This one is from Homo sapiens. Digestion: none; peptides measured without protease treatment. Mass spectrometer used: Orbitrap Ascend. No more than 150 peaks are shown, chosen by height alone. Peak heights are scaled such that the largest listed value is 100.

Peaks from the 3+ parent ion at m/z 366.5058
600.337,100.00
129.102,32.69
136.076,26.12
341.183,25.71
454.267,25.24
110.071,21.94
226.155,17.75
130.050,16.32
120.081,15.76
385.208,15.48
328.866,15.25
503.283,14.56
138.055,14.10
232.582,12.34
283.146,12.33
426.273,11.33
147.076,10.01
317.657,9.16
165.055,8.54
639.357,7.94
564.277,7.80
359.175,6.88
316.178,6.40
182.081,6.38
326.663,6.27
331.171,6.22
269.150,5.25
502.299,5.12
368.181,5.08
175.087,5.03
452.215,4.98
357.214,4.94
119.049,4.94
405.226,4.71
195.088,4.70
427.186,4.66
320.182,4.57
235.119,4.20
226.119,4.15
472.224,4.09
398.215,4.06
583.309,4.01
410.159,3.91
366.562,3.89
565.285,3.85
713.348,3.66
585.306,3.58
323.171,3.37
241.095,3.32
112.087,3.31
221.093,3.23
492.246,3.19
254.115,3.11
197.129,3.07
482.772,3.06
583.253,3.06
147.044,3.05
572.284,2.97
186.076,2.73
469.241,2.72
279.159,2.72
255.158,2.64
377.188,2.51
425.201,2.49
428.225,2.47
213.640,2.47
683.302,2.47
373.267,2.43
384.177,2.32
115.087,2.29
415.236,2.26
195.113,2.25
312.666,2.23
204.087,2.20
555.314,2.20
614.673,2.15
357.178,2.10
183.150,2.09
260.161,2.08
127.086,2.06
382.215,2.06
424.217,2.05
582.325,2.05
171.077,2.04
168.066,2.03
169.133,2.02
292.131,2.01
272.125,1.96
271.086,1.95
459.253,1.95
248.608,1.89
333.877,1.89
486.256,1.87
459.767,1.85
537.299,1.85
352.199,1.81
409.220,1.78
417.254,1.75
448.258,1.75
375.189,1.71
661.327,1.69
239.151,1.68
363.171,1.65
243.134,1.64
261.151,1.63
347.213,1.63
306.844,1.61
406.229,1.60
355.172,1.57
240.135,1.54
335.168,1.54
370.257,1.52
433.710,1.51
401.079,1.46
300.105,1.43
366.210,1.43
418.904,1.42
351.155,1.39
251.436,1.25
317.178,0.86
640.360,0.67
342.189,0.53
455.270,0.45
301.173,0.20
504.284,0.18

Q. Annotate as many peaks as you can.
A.
m/z 136.076: Y immonium
m/z 110.071: H immonium
m/z 283.146: b5++
m/z 317.657: b6-H2O++
m/z 182.081: y1
m/z 326.663: b6++
m/z 331.171: b3
m/z 368.181: b7-H2O++
m/z 112.087: R-NH3 immonium
m/z 377.188: b7++
m/z 428.225: b4
m/z 384.177: y6++

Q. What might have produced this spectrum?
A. RSSPHSTYY
How sure: 98%

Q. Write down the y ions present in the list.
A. y1 and y6.